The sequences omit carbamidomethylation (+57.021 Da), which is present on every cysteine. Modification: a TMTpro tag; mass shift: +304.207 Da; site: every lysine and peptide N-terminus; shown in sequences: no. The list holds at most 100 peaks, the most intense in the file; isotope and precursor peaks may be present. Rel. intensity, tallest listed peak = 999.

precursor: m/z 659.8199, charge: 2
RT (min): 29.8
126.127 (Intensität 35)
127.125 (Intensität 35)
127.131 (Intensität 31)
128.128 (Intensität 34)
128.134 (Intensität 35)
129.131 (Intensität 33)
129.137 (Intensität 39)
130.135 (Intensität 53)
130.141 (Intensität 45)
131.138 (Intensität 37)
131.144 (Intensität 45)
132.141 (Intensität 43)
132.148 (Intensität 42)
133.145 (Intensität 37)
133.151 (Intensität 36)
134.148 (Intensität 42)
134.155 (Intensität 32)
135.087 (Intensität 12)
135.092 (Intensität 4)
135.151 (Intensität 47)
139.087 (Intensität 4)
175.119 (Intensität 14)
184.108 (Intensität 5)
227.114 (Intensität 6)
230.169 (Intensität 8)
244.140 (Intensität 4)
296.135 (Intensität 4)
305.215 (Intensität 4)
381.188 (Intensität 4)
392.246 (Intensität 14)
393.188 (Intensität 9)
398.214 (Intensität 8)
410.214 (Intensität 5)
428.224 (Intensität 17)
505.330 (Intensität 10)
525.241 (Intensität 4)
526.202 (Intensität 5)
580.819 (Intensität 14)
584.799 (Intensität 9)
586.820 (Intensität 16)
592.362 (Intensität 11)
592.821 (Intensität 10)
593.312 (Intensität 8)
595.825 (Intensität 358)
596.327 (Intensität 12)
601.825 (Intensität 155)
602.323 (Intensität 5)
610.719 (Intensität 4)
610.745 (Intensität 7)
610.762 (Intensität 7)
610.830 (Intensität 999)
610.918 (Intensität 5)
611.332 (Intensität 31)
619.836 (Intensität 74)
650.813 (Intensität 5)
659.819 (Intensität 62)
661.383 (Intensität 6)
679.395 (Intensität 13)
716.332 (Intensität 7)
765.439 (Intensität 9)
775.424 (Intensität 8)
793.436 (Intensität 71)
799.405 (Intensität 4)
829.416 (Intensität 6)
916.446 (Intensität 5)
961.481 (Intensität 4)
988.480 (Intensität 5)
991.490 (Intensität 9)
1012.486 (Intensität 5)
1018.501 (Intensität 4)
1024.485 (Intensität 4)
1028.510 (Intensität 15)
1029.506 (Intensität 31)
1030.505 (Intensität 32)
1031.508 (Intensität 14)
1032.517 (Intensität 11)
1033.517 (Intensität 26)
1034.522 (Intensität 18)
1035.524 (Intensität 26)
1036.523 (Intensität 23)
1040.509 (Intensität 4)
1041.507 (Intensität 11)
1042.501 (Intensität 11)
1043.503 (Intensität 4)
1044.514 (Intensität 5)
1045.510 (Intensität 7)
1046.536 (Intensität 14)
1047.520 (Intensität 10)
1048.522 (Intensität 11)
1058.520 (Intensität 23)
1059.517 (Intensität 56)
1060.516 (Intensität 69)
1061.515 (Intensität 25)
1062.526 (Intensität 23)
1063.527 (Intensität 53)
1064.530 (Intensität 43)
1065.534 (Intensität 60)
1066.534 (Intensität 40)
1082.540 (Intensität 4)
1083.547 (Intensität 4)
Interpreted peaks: 175.119 = y1; 526.202 = y4; 392.246 = b1; 505.330 = b2; 592.362 = b3; 679.395 = b4; 793.436 = b5; 244.140 = y2-18; 428.224 = y4-98; 716.332 = y7-98; 829.416 = y8-98; 775.424 = b5-18; 1046.536 = b8-98; 765.439 = a5; 610.830 = parent-98(2+); 650.813 = parent-18(2+); 659.819 = parent(2+); 305.215 = tag ion; 126.127 = reporter; 127.125 = reporter; 127.131 = reporter; 128.128 = reporter; 128.134 = reporter; 129.131 = reporter; 129.137 = reporter; 130.135 = reporter; 130.141 = reporter; 131.138 = reporter; 131.144 = reporter; 132.141 = reporter; 132.148 = reporter; 133.145 = reporter; 133.151 = reporter; 134.148 = reporter; 134.155 = reporter; 135.151 = reporter; 611.332 = parent-98(2+) 13C
Candidate: SLSSNPS[Phospho]SR
ID confidence: tentative, 55%
Competing matches: SLSSNPSS[Phospho]R (tentative, 45%)
Precursor neutral mass: 1317.625 Da

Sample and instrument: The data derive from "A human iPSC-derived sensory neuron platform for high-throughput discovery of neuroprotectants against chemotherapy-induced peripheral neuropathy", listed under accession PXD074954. Source species: Homo sapiens. The digesting enzyme was trypsin. The spectra come from Orbitrap Ascend, and fragmentation was by HCD.